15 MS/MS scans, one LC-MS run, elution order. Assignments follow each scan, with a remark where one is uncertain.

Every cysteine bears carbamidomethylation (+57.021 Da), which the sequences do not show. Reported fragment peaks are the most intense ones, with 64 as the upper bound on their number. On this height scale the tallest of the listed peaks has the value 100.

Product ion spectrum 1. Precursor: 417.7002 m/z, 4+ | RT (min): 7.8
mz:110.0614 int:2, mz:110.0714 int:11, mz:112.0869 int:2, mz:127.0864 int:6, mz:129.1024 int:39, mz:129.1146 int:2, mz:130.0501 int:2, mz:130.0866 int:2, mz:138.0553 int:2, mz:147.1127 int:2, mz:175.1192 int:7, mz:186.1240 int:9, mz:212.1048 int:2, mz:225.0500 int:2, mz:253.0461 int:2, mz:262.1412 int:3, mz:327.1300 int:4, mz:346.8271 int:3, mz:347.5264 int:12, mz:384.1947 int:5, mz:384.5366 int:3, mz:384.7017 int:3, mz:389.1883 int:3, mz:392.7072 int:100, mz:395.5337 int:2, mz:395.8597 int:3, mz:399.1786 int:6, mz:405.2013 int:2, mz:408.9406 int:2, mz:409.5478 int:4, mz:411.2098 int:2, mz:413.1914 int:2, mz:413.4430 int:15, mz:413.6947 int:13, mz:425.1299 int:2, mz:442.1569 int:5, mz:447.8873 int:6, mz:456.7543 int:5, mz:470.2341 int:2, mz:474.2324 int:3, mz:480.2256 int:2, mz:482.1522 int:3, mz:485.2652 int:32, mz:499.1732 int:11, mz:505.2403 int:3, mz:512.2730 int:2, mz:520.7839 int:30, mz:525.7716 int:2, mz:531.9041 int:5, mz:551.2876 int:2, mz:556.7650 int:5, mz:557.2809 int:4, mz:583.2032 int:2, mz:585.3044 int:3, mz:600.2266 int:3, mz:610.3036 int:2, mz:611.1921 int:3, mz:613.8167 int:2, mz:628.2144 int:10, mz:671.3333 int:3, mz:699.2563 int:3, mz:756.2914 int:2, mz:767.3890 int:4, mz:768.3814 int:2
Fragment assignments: none made
Peptide matches: no peptide assigned

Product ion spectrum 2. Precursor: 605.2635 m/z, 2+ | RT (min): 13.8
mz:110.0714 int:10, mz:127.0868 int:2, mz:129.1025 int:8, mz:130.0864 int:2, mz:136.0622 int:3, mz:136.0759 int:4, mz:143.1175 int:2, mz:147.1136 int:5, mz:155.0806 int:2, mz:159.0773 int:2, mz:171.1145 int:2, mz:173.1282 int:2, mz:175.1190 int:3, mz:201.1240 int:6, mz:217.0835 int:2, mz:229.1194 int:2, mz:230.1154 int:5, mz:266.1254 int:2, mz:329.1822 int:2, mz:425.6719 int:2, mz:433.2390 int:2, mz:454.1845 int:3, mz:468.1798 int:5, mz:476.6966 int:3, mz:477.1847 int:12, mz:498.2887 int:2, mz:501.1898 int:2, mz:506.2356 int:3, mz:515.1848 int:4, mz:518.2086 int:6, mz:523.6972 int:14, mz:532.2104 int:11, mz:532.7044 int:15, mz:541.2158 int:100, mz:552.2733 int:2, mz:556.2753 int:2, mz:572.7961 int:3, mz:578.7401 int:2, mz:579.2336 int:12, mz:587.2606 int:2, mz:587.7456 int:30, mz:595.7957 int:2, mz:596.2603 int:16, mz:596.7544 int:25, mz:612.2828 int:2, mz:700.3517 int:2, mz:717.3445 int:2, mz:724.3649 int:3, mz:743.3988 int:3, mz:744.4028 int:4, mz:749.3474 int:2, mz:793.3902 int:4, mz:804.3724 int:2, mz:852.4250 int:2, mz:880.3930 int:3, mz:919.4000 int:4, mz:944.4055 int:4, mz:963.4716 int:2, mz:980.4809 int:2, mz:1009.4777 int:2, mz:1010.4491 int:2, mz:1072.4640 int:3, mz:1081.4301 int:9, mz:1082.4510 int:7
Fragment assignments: none made
Peptide matches: unidentified

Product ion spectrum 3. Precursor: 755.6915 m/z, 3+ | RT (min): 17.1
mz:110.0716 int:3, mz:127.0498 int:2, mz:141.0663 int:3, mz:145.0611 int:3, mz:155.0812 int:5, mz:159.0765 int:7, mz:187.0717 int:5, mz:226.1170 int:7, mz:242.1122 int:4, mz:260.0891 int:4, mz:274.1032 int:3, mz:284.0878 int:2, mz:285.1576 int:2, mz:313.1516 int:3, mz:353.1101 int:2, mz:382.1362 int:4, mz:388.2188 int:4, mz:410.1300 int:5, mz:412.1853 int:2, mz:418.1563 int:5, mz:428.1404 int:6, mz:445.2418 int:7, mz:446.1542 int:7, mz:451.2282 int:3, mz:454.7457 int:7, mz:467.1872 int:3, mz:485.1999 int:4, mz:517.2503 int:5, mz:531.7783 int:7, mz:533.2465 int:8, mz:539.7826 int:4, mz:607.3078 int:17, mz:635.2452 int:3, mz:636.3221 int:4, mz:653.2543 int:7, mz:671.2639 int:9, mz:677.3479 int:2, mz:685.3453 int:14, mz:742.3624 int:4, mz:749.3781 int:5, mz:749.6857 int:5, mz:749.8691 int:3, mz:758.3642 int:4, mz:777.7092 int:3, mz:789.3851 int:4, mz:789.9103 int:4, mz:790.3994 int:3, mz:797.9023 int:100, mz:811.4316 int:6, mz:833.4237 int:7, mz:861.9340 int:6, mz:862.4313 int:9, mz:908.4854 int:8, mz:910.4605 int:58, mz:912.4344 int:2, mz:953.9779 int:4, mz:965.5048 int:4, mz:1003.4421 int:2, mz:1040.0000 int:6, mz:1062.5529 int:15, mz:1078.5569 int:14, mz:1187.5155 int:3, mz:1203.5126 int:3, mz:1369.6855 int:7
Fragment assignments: none made
Peptide matches: unassigned

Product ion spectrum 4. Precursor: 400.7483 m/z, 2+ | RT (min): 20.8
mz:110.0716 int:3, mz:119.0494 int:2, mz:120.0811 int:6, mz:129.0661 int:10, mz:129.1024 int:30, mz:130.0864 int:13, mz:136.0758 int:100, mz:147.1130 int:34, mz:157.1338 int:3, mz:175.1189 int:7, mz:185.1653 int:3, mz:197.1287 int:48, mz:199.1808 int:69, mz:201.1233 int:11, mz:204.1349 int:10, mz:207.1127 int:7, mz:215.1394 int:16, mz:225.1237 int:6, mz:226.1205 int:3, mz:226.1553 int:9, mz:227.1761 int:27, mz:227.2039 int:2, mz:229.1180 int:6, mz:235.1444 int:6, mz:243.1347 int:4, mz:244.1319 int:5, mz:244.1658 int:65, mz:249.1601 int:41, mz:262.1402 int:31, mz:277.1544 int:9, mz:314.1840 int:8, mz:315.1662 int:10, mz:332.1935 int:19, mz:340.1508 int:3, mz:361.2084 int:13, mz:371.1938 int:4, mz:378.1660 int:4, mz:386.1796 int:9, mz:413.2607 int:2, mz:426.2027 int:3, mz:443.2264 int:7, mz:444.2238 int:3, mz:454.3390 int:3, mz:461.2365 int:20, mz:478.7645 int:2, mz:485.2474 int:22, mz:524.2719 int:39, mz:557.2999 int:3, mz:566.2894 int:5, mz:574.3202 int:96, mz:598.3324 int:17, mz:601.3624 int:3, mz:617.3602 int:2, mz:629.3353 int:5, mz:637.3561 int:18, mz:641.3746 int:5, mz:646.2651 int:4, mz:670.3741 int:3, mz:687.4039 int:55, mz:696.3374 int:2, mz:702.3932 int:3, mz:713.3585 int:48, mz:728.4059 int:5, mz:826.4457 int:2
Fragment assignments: y1 +K 147.1130; y2 +G 204.1349; y3 +Q 332.1935; y4 +E 461.2365; y5 +L 574.3202; y6 +L 687.4039; b2 +IL 227.1761; y1-18 129.1024; y1-17 130.0864; y3-18 314.1840; y3-17 315.1662; y4-18 443.2264; y5-17 557.2999; y6-17 670.3741; b6-17 637.3561; a2 199.1808; internal LEQ 371.1938
Peptide matches: {"ILLEQGK": "95%"}

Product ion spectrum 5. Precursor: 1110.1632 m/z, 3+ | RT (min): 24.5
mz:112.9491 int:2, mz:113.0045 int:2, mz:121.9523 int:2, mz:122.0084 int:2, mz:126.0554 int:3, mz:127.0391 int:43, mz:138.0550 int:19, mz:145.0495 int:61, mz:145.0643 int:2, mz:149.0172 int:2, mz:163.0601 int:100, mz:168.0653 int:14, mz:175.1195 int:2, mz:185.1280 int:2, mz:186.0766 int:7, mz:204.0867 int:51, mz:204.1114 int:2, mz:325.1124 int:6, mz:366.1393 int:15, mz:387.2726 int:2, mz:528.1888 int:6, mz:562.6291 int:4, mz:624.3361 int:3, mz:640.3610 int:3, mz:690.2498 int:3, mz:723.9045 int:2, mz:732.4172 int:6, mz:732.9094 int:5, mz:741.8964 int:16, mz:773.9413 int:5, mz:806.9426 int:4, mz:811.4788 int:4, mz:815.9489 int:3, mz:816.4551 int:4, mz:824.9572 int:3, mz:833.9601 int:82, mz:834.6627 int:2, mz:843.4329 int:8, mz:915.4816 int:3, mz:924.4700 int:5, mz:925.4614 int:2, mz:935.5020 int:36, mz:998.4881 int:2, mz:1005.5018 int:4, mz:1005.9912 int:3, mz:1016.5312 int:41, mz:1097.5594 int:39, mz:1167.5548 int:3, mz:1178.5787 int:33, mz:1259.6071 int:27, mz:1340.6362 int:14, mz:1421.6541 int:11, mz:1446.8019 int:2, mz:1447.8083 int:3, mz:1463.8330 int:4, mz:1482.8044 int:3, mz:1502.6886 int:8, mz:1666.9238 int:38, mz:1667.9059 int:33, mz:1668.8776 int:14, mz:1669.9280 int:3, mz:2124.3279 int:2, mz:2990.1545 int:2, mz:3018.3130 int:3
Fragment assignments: none made
Peptide matches: no reliable match

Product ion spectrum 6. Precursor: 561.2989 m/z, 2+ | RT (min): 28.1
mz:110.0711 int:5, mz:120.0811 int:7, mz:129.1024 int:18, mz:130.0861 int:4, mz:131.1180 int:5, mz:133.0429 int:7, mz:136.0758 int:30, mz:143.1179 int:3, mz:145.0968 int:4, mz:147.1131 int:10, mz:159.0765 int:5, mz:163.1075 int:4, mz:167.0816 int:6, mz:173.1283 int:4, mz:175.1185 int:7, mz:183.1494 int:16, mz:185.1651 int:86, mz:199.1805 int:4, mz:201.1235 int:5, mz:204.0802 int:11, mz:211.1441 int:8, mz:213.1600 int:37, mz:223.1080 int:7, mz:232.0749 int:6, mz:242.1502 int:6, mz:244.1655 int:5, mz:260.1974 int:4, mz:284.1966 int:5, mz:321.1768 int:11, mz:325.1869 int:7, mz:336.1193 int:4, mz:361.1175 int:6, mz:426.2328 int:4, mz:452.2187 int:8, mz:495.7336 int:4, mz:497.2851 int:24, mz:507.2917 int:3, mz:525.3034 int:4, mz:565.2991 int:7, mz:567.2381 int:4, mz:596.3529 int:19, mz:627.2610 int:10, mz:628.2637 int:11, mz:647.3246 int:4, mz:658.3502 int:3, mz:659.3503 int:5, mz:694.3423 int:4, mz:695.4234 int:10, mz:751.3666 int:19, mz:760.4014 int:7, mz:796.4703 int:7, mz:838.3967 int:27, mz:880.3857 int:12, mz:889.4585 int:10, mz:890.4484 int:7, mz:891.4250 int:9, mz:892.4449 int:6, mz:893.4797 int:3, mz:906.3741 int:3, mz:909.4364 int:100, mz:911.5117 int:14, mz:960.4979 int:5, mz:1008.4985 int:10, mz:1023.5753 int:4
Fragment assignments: y1 +R 175.1185; y5 751.3666; y6 +S 838.3967; y7 +A 909.4364; y8 +V 1008.4985; b2 +LV 213.1600; b3 +A 284.1966; b6 +SCK 659.3503; y7-18 891.4250; b6-18(2+) 321.1768; a2 185.1651; internal AS 159.0765; immonium C(cam) 133.0429
Peptide matches: {"LVASCKCKR": "90%"}

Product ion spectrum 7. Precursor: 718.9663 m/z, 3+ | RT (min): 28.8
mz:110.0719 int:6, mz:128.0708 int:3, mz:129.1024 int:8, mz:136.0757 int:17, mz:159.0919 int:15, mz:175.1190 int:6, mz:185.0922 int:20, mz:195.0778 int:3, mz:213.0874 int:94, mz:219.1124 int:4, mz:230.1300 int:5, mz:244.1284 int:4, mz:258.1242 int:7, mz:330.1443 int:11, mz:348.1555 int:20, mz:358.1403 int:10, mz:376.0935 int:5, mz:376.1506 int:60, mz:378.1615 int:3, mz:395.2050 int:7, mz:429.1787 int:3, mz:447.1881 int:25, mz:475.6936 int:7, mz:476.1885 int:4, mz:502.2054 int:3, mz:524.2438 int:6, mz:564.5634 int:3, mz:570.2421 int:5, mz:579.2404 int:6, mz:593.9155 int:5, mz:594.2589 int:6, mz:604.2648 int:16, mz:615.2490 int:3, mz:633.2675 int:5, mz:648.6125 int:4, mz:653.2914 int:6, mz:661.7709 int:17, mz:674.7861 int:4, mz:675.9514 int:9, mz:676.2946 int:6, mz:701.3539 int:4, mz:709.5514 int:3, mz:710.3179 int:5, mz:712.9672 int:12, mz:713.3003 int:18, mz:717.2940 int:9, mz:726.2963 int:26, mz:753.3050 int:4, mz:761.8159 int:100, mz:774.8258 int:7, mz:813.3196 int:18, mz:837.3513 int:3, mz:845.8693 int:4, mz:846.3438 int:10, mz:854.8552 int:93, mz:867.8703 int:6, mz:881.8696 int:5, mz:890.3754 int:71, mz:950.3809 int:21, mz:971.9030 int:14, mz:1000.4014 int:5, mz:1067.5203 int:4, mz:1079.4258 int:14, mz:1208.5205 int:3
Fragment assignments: none made
Peptide matches: no confident match

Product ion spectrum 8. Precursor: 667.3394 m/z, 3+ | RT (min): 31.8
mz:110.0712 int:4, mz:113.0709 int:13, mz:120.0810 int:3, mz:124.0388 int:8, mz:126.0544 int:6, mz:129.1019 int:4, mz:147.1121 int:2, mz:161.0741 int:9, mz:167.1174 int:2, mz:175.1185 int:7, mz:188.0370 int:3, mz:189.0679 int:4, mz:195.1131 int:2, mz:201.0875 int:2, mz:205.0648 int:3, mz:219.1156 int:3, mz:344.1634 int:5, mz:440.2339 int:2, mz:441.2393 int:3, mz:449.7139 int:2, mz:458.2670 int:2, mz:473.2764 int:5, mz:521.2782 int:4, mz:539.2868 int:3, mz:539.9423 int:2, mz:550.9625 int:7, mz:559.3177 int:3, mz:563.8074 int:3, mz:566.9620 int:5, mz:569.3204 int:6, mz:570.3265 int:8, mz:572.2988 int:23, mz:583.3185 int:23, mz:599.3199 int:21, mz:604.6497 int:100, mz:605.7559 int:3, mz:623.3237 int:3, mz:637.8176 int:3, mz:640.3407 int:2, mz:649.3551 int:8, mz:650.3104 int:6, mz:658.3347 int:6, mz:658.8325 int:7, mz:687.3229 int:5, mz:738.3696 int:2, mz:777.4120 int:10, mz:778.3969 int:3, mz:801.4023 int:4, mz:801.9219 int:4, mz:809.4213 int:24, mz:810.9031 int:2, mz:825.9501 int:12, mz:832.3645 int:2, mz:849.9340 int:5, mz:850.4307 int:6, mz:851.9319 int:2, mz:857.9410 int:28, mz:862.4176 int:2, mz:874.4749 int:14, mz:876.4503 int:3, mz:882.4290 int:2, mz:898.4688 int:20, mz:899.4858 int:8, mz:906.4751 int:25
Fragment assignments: none made
Peptide matches: no confident match

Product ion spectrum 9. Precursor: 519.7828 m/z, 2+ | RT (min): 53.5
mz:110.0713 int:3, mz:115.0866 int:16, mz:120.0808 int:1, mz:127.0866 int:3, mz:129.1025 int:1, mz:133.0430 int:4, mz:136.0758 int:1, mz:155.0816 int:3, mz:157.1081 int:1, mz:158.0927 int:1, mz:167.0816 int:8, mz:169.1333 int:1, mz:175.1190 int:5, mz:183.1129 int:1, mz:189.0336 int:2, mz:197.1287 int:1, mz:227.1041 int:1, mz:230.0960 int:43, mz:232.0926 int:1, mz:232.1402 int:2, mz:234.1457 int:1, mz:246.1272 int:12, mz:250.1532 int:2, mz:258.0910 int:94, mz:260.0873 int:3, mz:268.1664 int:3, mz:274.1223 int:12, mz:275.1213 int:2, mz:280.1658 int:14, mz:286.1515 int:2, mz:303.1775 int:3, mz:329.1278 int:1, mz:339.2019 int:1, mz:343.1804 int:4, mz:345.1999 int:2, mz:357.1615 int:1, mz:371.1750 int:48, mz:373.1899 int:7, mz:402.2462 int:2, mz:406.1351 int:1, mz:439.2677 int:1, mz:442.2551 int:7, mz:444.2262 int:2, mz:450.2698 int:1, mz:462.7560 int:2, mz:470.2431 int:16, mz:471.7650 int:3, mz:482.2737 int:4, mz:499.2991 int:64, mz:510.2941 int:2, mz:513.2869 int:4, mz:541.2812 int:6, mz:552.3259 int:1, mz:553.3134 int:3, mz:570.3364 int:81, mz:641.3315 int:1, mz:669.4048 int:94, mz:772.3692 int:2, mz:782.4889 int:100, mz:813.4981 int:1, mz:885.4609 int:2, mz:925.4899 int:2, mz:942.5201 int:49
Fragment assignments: none made
Peptide matches: none found
Several fragments fit a peptide of similar m/z: GPLMMYISK (2+, m/z 520.27): b2 155.0816; y2 234.1457; b3 268.1664; y4 510.2941; y5 641.3315; y6 772.3692; y7 885.4609

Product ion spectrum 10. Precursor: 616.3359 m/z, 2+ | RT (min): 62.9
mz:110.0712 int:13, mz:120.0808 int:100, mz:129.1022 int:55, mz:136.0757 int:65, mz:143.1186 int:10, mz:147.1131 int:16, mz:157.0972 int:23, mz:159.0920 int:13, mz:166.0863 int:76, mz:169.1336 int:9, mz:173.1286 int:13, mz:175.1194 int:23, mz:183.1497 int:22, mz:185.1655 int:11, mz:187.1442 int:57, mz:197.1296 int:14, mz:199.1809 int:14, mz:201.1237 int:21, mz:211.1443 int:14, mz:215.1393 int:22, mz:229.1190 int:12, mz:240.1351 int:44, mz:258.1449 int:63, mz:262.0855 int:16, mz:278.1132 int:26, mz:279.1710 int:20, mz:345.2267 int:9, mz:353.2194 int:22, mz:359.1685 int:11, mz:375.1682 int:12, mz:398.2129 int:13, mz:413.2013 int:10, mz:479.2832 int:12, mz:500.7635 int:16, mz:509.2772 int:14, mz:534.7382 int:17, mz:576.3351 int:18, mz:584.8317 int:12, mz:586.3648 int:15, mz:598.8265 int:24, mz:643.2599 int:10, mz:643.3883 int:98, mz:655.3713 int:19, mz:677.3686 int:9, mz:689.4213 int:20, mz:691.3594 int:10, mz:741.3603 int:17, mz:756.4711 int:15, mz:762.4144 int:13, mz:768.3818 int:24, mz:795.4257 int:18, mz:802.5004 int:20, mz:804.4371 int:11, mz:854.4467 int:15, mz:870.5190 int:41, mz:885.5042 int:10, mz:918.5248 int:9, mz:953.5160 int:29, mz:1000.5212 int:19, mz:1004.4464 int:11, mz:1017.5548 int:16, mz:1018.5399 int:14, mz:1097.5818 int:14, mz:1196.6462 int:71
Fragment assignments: none made
Peptide matches: no confident match

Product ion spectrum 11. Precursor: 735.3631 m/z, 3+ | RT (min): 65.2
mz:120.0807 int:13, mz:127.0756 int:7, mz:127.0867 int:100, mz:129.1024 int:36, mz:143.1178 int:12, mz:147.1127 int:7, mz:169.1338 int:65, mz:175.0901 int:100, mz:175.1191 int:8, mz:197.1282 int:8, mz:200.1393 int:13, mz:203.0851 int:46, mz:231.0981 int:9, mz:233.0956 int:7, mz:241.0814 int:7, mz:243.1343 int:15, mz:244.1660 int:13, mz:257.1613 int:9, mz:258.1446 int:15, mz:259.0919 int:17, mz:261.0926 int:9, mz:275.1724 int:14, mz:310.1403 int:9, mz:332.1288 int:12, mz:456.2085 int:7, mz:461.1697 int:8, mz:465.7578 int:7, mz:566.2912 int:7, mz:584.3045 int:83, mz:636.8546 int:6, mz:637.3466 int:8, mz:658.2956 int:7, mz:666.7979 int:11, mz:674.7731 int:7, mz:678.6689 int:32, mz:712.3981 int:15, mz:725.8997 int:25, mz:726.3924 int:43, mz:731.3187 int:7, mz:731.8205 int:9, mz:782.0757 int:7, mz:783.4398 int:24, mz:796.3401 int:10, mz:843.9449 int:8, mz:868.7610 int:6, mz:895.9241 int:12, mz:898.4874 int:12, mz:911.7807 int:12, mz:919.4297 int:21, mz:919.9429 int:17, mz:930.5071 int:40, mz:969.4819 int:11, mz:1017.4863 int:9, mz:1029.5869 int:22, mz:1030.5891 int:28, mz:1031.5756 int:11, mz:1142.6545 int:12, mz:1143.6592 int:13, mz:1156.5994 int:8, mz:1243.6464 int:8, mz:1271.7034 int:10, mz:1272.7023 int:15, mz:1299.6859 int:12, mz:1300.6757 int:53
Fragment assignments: none made
Peptide matches: no confident match

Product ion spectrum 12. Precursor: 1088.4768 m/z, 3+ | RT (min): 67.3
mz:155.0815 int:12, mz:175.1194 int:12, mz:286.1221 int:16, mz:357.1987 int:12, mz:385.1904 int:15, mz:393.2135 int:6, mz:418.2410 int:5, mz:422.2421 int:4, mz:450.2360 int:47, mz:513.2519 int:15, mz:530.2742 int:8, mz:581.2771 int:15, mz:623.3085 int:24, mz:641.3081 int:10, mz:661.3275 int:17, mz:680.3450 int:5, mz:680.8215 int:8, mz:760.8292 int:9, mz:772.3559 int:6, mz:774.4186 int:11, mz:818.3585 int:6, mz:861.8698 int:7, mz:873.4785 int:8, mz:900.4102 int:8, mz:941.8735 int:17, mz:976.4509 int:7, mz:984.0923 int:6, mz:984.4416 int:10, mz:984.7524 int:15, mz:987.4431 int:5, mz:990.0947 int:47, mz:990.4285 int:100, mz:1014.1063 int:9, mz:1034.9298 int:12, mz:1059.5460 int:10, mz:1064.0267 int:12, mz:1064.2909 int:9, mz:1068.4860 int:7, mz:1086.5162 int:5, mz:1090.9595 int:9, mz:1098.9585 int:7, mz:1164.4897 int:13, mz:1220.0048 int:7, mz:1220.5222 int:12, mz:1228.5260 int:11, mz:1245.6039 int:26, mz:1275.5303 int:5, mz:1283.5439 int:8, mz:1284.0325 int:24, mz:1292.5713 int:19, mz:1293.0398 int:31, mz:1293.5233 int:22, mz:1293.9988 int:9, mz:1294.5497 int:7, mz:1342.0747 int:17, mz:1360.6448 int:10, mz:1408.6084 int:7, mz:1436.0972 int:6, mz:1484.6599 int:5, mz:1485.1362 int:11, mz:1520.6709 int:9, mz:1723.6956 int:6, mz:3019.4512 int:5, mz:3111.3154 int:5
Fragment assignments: none made
Peptide matches: unknown

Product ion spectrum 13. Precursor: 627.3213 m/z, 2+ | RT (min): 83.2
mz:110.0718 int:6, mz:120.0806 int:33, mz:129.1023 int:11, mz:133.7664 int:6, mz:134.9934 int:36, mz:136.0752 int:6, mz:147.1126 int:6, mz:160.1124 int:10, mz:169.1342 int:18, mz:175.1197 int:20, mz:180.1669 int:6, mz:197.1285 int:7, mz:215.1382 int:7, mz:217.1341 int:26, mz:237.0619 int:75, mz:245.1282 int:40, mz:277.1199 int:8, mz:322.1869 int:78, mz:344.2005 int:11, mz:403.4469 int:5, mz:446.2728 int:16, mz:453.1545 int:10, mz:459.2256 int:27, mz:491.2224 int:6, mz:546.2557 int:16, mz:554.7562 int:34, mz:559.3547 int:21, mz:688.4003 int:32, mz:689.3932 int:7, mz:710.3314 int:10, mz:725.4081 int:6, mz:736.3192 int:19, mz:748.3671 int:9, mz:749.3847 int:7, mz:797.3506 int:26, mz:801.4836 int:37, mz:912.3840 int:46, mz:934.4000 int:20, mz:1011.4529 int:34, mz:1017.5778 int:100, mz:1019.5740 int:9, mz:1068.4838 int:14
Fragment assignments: none made
Peptide matches: no confident match

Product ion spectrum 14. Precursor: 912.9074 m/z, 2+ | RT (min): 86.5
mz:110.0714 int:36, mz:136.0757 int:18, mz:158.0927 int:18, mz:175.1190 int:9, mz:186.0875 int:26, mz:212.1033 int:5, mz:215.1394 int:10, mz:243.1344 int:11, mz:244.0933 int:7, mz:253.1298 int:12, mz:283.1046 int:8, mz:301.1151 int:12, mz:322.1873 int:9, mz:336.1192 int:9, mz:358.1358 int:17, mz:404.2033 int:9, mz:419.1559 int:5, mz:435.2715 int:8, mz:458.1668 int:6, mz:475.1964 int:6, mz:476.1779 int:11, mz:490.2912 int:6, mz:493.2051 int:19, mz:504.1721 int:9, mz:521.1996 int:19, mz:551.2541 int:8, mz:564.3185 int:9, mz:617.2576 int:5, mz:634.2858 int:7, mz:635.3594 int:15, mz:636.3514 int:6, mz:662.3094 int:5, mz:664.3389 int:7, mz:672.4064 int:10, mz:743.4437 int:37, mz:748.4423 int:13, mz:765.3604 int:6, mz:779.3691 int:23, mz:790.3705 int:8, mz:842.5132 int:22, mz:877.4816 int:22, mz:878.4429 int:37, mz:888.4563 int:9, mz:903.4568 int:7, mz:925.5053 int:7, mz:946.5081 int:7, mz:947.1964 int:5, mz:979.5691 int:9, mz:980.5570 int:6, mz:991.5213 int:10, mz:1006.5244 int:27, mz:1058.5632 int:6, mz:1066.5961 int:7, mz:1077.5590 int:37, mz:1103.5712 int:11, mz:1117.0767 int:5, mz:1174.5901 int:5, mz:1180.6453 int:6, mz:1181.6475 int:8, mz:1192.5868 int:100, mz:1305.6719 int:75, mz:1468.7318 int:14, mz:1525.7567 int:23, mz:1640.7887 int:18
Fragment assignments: none made
Peptide matches: unidentified

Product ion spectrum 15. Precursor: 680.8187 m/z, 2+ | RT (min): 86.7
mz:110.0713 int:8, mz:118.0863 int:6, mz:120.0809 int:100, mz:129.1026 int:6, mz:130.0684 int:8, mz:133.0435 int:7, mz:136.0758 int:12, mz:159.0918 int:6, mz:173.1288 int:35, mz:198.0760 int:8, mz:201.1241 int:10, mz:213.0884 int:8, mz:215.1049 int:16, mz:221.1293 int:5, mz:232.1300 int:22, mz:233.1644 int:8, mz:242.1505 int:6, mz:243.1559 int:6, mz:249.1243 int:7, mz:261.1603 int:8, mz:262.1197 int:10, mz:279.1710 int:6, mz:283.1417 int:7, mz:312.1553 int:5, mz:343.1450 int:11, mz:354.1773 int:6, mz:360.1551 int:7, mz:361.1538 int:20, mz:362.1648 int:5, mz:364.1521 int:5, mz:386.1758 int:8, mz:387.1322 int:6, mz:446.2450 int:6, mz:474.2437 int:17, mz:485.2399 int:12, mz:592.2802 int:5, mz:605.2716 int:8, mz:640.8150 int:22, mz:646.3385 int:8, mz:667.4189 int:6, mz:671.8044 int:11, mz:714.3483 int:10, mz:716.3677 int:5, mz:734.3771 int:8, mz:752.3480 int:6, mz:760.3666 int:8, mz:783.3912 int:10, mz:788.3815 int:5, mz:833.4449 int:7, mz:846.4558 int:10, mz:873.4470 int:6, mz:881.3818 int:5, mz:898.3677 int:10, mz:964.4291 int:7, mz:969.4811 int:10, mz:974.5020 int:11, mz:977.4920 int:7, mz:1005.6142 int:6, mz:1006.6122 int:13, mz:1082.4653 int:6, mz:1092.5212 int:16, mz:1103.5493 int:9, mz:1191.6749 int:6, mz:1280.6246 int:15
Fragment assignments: y2 +NK 261.1603; y6 760.3666; b5 714.3483; y1-18 129.1026; y9-17(2+) 592.2802; b8-18 1082.4653; a1 133.0435; p-18(2+) 671.8044; internal PCE 387.1322; immonium H 110.0713; immonium F 120.0809
Peptide matches: {"CHRFLPCENK": "30%"}

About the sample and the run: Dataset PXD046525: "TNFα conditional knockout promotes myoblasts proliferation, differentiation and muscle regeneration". The sample derives from Mus musculus. The sample: material: primary myoblasts; genotype: floxed control (Tnf flox); time: 2 days differentiation; extract: nuclear protein fraction. Digestion of the proteins employed trypsin. Fragmentation was carried out by HCD, with Orbitrap Exploris 480 as the instrument.